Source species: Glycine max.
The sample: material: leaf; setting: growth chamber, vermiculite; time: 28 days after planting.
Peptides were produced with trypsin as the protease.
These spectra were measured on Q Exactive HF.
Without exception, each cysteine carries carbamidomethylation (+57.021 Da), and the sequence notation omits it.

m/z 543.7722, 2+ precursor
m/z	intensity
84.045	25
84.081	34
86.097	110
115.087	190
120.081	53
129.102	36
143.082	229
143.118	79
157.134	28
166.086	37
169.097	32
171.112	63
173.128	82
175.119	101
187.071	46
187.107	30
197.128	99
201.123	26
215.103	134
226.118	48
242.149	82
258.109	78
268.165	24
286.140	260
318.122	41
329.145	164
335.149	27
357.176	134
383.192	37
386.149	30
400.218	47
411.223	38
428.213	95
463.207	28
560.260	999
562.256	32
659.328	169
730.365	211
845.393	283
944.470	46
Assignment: AAVDAVPQCR, high
PTMs: only the fixed ones
Theoretical neutral mass: 1085.5288 Da
Explained intensity: 82%
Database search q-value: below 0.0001
Measured neutral mass: 1085.530 Da
Residues whose order the peaks leave open: none
Interpreted peaks: 175.12 is y1, 335.15 is y2, 463.21 is y3, 560.26 is y4, 659.33 is y5, 730.37 is y6, 845.39 is y7, 143.08 is b2, 242.15 is b3, 357.18 is b4, 428.21 is b5, 318.12 is y2-NH3, 115.09 is a2, 400.22 is a5, 143.12 is internal-AV-CO, 171.11 is internal-AV, 187.07 is internal-DA, 187.11 is internal-VD-CO, 197.13 is internal-VP, 215.10 is internal-VD, 226.12 is internal-PQ, 268.17 is internal-AVP, 286.14 is internal-AVD, 383.19 is internal-DAVP, 386.15 is internal-PQC, 84.05 is Imm-Q-NH3